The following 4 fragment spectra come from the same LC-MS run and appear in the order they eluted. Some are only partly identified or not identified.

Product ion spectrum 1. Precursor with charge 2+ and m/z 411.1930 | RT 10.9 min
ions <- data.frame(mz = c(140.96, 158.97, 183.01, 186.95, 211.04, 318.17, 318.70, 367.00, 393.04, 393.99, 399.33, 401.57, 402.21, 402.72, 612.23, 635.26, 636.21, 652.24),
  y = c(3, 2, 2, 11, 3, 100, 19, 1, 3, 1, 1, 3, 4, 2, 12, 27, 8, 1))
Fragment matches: y5 635.26, y5 2+ 318.17, b2 +AD 186.95, prec-H2O 2+ 402.21, y5 M+1 636.21
Ranking:
1. ADPDFTR - 0.40
2. other - 0.60
Measured neutral mass: 820.371 Da

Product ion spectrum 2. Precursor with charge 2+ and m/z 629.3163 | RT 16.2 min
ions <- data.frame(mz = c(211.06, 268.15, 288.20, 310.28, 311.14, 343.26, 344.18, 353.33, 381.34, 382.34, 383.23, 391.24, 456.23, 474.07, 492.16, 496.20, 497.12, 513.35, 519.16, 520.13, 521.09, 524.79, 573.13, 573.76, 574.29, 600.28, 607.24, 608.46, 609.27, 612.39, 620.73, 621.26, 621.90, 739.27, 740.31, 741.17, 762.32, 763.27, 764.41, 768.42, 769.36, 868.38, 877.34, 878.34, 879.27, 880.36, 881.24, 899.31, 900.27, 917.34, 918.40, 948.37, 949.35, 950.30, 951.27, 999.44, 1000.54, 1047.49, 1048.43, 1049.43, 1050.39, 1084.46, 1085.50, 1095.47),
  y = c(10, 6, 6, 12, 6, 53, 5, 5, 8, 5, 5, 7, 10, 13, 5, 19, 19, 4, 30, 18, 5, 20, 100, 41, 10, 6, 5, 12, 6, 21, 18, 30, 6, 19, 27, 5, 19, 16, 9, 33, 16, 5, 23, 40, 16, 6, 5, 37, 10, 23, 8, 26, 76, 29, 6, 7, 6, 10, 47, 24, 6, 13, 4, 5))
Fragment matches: y2 +IR 288.20, y3 +C 391.24, y4 +Q 519.16, y6 +QD 762.32, y7 +D 877.34, y8 +A 948.37, y9 +V 1047.49, y10 2+ +P 573.13, b2 +LP 211.06, b3 +V 310.28, b4 +A 381.34, b5 +D 496.20, b7 +QD 739.27, b6-NH3 607.24, a4 353.33, prec-NH3 2+ 621.26
Ranking:
1. LPVADQDQCIR - 0.99
Bond coverage: 8 of 10
Protein match: Haptoglobin (HP, P00738)
Residues: 301-311
Organism: Homo sapiens
Measured neutral mass: 1256.618 Da

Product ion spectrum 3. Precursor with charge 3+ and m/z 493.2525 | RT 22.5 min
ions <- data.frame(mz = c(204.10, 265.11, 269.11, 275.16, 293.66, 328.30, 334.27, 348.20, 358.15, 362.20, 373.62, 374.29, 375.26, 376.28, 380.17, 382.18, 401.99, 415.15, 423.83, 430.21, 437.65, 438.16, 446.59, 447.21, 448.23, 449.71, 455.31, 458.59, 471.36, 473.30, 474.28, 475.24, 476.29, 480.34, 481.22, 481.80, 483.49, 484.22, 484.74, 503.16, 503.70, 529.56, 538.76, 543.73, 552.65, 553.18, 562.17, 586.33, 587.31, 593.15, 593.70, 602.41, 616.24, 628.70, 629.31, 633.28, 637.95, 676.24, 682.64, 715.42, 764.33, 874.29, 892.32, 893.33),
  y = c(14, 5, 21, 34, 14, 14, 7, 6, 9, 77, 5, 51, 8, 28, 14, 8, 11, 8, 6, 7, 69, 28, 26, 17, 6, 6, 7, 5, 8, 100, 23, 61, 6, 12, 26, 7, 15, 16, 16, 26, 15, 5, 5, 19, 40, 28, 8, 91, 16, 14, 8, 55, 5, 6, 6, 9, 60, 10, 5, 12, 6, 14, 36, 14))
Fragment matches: y2 +GK 204.10, y3 +A 275.16, y4 +V 374.29, y5 +V 473.30, y6 +I 586.33, y6 2+ 293.66, y7 +E 715.42, y7 2+ 358.15, y8 2+ +S 401.99, y9 2+ +G 430.21, b3 +HNY 415.15, b4 +F 562.17, b6 +GG 676.24, b7 2+ +S 382.18, b8 +E 892.32, b8 2+ 446.59, b9 2+ +I 503.16, b10 2+ +V 552.65, b11 2+ +V 602.41, b12 2+ +A 637.95, y5-H2O 455.31, y10-H2O 2+ 449.71, b8-H2O 2+ 437.65, b10-H2O 2+ 543.73, y4 M+1 375.26, y5 M+1 474.28, y6 M+1 587.31, b8 M+1 893.33
Ranking:
1. HNYFGGSEIVVAGK - 0.99
Bond coverage: 10 of 13
Protein match: Inter-alpha-trypsin inhibitor heavy chain H2 (ITIH2, P19823)
Residues: 519-532
Organism: Homo sapiens
Measured neutral mass: 1476.736 Da

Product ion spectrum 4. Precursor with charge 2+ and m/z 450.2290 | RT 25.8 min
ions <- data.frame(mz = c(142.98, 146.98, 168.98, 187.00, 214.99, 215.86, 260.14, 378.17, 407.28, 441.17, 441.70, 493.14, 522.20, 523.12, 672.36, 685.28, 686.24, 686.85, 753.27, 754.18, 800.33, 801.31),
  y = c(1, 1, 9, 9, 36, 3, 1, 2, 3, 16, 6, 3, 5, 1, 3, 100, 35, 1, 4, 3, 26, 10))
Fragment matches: y1 +K 146.98, y2 +L 260.14, y3 +F 407.28, y4 +D 522.20, y5 +Y 685.28, y6 +D 800.33, b2 +VD 214.99, b3 +Y 378.17, b4 +D 493.14, b6 +FL 753.27, a2 187.00, prec-H2O 2+ 441.17, y4 M+1 523.12, y5 M+1 686.24, b6 M+1 754.18, y6 M+1 801.31
Ranking:
1. VDYDFLK - 0.99
Bond coverage: 6 of 6
Protein match: Inter-alpha-trypsin inhibitor heavy chain H2 (ITIH2, P19823)
Residues: 457-463
Organism: Homo sapiens
Measured neutral mass: 898.443 Da

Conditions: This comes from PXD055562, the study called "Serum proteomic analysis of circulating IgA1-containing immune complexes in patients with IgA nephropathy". The specimen is from Homo sapiens. The study asks which serum proteins travel with IgA1 in circulating immune complexes in IgA nephropathy. Serum IgA1 from patients and healthy controls was purified and separated by size exclusion chromatography into three molecular forms: immune complexes, polymeric IgA1 and monomeric IgA1. Each form was proteolytically digested and its proteome profiled by LC-MS. Experimental condition: material: blood serum; extract: monomeric IgA1 fraction. Cleaved with trypsin. The mass spectrometer used for acquisition was LTQ Orbitrap Velos. The fragment scans are low resolution (about ±0.5 m/z).